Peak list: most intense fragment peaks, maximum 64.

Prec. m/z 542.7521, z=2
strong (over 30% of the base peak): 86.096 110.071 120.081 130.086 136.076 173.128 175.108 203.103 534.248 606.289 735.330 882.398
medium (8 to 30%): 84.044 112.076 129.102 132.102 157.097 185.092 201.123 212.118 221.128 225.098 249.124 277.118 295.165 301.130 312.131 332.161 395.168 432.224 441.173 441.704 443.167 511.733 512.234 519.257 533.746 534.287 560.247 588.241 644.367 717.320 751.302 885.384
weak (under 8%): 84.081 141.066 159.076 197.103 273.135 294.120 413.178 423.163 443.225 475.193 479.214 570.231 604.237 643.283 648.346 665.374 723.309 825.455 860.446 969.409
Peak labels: 132.102 -> y1, 295.165 -> y2, 432.224 -> y3, 519.257 -> y4, 606.289 -> y5, 735.330 -> y6, 882.398 -> y7, 441.704 -> y7(2+), 203.103 -> b2, 479.214 -> b4, 717.320 -> y6-H2O, 185.092 -> b2-H2O, 332.161 -> b3-H2O, 175.108 -> a2, 533.746 -> parent-H2O(2+), 197.103 -> SH-CO internal, 221.128 -> TF-CO internal, 225.098 -> SH internal, 249.124 -> TF internal, 273.135 -> HY-CO internal, 277.118 -> FE internal, 294.120 -> SSH-H2O internal, 301.130 -> HY internal, 312.131 -> SSH internal, 441.173 -> ESSH internal, 475.193 -> SSHY internal, 84.044 -> imm E-H2O, 86.096 -> imm L/I, 110.071 -> imm H, 120.081 -> imm F, 136.076 -> imm Y, 534.248 -> parent-H2O(2+) iso1
Rank 1: TTFESSHYL 0.99
Modified residues: none
Elemental formula: C49H69N11O17
Mass error: +2.2 ppm
Share of listed intensity explained: 67%
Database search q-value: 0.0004
Protein: DNA damage-binding protein 1 (DDB1, Q16531)
Location: 594-602
Organism: Homo sapiens
Order taken from the database: none

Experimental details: Species of origin: Homo sapiens. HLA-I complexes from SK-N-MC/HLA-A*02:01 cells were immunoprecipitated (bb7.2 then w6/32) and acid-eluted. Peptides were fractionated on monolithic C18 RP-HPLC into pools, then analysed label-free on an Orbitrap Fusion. Experimental condition: run type: fraction series; strain: SK-N-MC expressing HLA-A*02:01; material: cells; health: Ewing sarcoma; treatment: interferon gamma; dose: 100 IU/mL; time: 24 h; extract: HLA class I peptides (bb7.2 immunoprecipitation); fraction: 8. Digestion protocol: none (no protease). Recorded with HCD fragmentation (instrument: Orbitrap Fusion).